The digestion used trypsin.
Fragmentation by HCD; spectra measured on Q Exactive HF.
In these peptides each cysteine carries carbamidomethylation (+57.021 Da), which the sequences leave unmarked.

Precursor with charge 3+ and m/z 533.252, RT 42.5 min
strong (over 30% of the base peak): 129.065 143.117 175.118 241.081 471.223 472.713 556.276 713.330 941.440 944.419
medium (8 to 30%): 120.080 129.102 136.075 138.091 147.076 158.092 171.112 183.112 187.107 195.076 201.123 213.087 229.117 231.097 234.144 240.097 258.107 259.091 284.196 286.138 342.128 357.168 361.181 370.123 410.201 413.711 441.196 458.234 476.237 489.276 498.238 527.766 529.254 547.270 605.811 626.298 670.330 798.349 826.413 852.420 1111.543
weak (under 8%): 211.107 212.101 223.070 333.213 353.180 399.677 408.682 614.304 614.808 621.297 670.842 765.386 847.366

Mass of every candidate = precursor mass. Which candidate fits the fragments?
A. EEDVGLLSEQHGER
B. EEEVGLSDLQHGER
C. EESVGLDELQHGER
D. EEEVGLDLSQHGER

Chosen: D (EEEVGLDLSQHGER). Count of matched b and y ions: 6 for A, 12 for B, 6 for C and 16 for D.

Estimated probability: 99%
Peak assignments: y1 = 175.118; y3 = 361.181; y4 = 498.238; y5 = 626.298; y6 = 713.330; y6 2+ = 357.168; y7 = 826.413; y7 2+ = 413.711; y8 = 941.440; y8 2+ = 471.223; y9 2+ = 527.766; y10 = 1111.543; y10 2+ = 556.276; y11 2+ = 605.811; y12 2+ = 670.330; b2 = 259.091; y1-NH3 = 158.092; y10-H2O 2+ = 547.270; b2-H2O = 241.081; b3-H2O = 370.123; a2 = 231.097; internal GL-CO = 143.117; internal GL = 171.112; internal LS-H2O = 183.112; internal LS = 201.123; internal EV-H2O = 211.107; internal EV = 229.117; internal EVG = 286.138